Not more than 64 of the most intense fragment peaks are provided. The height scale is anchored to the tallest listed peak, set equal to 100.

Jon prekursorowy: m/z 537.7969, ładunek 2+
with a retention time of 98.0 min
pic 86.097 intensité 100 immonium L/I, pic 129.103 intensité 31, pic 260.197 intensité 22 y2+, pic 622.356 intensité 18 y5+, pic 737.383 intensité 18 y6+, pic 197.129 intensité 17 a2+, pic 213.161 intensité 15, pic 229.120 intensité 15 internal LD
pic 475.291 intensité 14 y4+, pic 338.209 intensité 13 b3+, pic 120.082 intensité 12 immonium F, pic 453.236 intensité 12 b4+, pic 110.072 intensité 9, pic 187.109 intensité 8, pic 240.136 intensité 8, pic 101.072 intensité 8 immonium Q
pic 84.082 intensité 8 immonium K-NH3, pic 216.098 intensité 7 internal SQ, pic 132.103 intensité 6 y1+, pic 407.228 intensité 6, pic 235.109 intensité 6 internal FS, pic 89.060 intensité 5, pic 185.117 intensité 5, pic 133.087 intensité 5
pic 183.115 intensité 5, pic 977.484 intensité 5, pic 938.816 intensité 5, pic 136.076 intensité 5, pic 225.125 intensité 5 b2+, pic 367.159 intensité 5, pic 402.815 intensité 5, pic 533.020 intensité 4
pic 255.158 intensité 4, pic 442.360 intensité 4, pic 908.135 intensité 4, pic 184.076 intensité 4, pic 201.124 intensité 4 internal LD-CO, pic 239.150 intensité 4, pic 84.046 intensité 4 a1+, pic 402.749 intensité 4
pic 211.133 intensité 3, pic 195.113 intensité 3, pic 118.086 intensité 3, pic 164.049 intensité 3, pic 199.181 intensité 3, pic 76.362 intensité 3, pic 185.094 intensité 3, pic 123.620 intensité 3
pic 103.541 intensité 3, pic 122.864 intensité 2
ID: (-17.03)-QLLDFSQKL (99%)
Chemical formula: C50H79N11O15; Calculated mass: 1073.5757 Da; Precursor mass error: +3.3 ppm; Explained intensity: 62%; Bond coverage: 6 of 8; Protein match: Exportin-1 (XPO1, O14980); Protein positions: 15-23; Stretches of unproven order: Q1-L2, S6-Q7

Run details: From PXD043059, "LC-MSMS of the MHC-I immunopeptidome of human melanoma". organism=Homo sapiens. Sample details: extract: MHC class I immunoprecipitated peptides. Prep note: protease digestion skipped. The spectra were recorded on orbitrap.